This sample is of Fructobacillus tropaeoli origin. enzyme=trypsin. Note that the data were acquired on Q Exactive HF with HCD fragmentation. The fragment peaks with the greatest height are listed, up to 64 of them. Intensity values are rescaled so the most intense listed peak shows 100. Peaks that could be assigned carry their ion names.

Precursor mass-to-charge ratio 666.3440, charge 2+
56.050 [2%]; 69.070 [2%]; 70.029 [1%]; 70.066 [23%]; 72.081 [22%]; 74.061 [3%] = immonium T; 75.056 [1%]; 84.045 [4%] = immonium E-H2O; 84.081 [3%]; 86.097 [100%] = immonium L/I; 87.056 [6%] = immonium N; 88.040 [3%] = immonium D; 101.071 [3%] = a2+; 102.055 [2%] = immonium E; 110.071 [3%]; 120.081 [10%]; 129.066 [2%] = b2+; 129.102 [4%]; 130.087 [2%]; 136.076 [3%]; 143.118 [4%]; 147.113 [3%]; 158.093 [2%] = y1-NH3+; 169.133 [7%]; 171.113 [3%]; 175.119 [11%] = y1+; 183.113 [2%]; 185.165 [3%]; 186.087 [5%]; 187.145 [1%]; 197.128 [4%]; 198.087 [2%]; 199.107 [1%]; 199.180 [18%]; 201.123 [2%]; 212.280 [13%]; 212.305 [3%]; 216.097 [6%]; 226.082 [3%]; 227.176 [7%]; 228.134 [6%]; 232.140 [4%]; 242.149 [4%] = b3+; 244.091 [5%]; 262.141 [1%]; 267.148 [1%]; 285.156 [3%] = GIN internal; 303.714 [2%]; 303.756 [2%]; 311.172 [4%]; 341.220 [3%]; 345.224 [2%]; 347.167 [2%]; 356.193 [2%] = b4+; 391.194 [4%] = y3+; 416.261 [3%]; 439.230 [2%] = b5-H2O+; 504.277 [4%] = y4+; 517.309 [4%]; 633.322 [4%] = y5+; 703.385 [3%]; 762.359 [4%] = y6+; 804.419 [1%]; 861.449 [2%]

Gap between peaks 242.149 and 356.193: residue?
Spacing 114.044 -> asparagine (N), residue mass 114.043.

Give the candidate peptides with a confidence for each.
AGINTIEELTDR, secure, 99%

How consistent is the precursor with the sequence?
The error is +0.4 ppm relative to the theoretical m/z of 666.3437.